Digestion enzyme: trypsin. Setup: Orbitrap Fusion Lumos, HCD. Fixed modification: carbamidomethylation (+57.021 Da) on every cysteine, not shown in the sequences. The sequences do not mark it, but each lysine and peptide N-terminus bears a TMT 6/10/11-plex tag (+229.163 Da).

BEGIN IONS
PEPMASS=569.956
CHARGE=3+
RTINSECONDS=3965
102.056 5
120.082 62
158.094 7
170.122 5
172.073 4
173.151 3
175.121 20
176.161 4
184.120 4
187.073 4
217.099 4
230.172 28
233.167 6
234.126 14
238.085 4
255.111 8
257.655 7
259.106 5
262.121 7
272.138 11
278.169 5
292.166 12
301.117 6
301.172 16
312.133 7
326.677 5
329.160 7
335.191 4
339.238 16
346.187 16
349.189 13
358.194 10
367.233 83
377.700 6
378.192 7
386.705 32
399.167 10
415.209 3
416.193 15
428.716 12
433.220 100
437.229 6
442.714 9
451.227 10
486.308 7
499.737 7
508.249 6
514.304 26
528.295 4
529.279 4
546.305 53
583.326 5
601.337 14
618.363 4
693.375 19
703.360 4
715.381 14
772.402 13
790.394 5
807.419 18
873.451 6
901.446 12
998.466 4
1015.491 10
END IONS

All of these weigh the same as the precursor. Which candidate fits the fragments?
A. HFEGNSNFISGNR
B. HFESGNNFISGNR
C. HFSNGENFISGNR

HFSNGENFISGNR, option C.

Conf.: 99%
Labelled peaks: 102.06 = Imm-E, 120.08 = Imm-F, 158.09 = y1-NH3, 172.07 = int. NG, 175.12 = y1, 184.12 = b1^2+, 187.07 = int. GE, 230.17 = whole tag, 234.13 = int. NF-CO, 257.66 = b2^2+, 259.11 = int. SNG, 262.12 = int. NF, 272.14 = y2-NH3, 292.17 = b3-H2O^2+, 301.12 = int. NGE, 301.17 = b3^2+, 329.16 = y3-NH3, 339.24 = a1, 346.19 = y3, 349.19 = b4-H2O^2+, 358.19 = b4^2+, 367.23 = b1, 377.70 = b5-H2O^2+, 378.19 = b5-NH3^2+, 386.71 = b5^2+, 415.21 = y4-H2O, 416.19 = y4-NH3, 433.22 = y4, 442.71 = b6-NH3^2+, 451.23 = b6^2+, 486.31 = a2, 499.74 = b7-NH3^2+, 508.25 = b7^2+, 514.30 = b2, 528.30 = y5-H2O, 529.28 = y5-NH3, 546.31 = y5, 583.33 = b3-H2O, 601.34 = b3, 693.38 = y6, 715.38 = b4, 772.40 = b5, 790.39 = y7-NH3, 807.42 = y7, 873.45 = a6, 901.45 = b6, 998.47 = b7-NH3, 1015.49 = b7